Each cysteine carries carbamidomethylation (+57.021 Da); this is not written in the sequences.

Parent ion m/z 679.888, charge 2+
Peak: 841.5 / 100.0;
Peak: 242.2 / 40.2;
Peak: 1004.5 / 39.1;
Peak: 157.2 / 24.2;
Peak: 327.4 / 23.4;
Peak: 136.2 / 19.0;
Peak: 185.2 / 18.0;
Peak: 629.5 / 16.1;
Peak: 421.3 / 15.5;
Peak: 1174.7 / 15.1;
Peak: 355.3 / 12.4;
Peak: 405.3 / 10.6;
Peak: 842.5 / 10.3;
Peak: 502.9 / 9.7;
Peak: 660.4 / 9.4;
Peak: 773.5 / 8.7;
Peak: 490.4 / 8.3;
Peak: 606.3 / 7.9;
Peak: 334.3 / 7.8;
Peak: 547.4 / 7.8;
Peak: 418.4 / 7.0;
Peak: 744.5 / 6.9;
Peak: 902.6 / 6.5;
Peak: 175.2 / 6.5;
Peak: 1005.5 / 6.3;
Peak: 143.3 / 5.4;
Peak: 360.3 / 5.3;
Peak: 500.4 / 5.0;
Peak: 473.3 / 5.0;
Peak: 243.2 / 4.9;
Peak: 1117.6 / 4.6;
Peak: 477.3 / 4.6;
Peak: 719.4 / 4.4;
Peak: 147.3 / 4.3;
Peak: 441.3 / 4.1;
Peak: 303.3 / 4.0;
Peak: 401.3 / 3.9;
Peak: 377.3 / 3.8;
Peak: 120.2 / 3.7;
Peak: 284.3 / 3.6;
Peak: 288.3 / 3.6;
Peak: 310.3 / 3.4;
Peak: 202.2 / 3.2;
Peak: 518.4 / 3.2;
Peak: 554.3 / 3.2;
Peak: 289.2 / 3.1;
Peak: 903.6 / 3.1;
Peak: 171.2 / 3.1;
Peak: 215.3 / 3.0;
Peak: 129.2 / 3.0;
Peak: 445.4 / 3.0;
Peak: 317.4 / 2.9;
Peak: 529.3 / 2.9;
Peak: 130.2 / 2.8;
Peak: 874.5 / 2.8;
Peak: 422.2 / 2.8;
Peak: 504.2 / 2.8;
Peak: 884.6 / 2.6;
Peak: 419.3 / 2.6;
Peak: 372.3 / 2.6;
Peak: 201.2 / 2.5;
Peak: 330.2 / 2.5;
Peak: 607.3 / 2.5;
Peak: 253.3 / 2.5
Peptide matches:
#1 ALGLYPDEVILR	very strong
Formula: C63H103N15O18
Monoisotopic mass: 1357.7606 Da
Intensity explained: 67%
Bonds covered: 9 of 11
Observed mass: 1357.761 Da
Ion assignments: 841.5 y7, 242.2 b3, 1004.5 y8, 157.2 a2 or y1-H2O, 327.4 a4, 136.2 immonium Y, 185.2 b2, 629.5 y5, 421.3 y7(2+), 1174.7 y10, 355.3 b4, 842.5 y7 isotope, 502.9 y8(2+), 490.4 a5, 744.5 y6, 175.2 y1, 1005.5 y8 isotope, 1117.6 y9, 401.3 y3, 288.3 y2, 518.4 b5

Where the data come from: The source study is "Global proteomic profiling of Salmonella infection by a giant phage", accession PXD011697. The specimen is from Salmonella phage SPN3US. Recorded for this sample: material: cells; medium: M9CA medium with glucose. Digestion of the proteins employed trypsin. The peptides were measured on Orbitrap Fusion Lumos. The fragment scans are low resolution (about ±0.5 m/z).